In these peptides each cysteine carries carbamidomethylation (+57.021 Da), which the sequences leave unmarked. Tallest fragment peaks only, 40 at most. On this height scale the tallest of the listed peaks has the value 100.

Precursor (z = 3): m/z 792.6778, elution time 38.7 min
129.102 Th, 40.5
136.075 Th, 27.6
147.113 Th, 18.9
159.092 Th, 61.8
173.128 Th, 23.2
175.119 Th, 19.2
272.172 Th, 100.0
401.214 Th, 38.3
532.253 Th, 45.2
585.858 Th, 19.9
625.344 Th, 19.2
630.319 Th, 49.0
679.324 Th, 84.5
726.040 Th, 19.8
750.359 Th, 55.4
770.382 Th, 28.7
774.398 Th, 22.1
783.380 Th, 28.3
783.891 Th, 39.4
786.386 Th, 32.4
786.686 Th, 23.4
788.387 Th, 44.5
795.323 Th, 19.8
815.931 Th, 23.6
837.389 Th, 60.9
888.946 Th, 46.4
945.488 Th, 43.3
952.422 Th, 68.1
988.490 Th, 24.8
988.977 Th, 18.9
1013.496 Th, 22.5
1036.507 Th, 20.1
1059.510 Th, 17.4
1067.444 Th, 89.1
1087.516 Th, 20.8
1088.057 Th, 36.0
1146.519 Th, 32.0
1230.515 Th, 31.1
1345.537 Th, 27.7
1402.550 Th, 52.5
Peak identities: y1 +R at 175.119, y2 +P at 272.172, y3 +E at 401.214, y4 +M at 532.253, y5 +F at 679.324, y6 +A at 750.359, y7 +S at 837.389, y8 +D at 952.422, y9 +D at 1067.444, y10 +Y at 1230.515, y11 +D at 1345.537, y12 +G at 1402.550, b7 at 630.319, b9 +GT at 788.387, b12 +WGD at 1146.519, b9-H2O at 770.382, imm. Y at 136.075, imm. W at 159.092
Putative peptide: GSGKSNVGTWGDYDDSAFMEPR
How sure: secure
Mods: none
Chemical formula: C101H146N28O37S
Bond coverage: 14 of 21
Neutral mass: 2375.012 Da

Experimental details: Tandem mass spectra were obtained by HCD. Origin: chemical peptide synthesis.